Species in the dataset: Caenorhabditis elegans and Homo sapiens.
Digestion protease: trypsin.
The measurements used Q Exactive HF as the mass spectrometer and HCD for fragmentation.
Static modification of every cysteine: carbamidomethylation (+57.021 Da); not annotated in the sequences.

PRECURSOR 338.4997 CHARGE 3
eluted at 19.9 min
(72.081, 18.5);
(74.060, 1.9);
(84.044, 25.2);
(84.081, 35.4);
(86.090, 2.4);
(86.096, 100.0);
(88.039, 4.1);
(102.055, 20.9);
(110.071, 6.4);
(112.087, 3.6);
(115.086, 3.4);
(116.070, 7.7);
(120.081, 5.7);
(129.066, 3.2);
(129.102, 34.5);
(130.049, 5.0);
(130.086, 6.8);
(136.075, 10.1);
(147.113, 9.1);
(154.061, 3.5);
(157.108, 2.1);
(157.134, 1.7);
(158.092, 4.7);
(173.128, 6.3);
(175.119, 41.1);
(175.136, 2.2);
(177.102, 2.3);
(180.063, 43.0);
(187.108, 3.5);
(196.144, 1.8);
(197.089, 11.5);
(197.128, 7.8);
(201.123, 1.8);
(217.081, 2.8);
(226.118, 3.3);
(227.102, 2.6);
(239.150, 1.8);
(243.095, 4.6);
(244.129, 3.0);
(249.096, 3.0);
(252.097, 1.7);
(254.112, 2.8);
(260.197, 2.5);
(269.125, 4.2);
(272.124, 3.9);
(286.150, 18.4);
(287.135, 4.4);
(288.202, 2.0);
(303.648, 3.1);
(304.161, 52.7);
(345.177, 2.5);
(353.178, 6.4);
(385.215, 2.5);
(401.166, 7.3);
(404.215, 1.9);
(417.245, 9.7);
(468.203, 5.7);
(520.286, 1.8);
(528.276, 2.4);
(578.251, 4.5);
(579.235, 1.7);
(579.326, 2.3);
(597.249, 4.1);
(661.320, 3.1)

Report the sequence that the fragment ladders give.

The neutral mass calculated from the precursor m/z 338.4997 and charge 3+ is 1012.477 Da.

We read the y series from the C-terminus, starting from water plus a proton (19.018):
y1 175.119: +156.101 = R
y2 304.161: +129.042 = E
y3 417.245: +113.084 = L/I
y5 661.320: +244.075 = a gap that could be D + E, or M(+15.99) + P
Going from the last y ion to the whole peptide (MH+): 352.16 = residues left unassigned

From a start of one proton (1.007), the b ions read from the N-terminal end:
b(n) 353.178: +352.171 = residues left unassigned
b(n) 468.203: +115.025 = D
b(n) 597.249: +129.046 = E
From the last b ion to the whole peptide (MH+ - H2O): 398.22 = residues left unassigned

Reading, N- to C-terminus: [gap 352.171]DELER (unresolved stretches are given as masses). L stands for leucine or isoleucine, which have the same mass.

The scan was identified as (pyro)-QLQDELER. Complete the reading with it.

(pyro)-QLQ weighs 352.175, for the gap of 352.171.
The peptide's calculated mass is 1012.483 Da.

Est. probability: 95%
Explained peaks:
- y1+, 175.119
- y2+, 304.161
- y3+, 417.245
- y5+, 661.320
- b3+, 353.178
- b4+, 468.203
- b5+, 597.249
- y1-H2O+, 157.108
- y1-NH3+, 158.092
- y2-H2O+, 286.150
- y2-NH3+, 287.135
- y4-H2O+, 528.276
- b5-H2O+, 579.235
- a1+, 84.044
- a2+, 197.128
- Imm-L/I, 86.096
- Imm-D, 88.039
- Imm-E, 102.055
- Imm-R-NH3, 112.087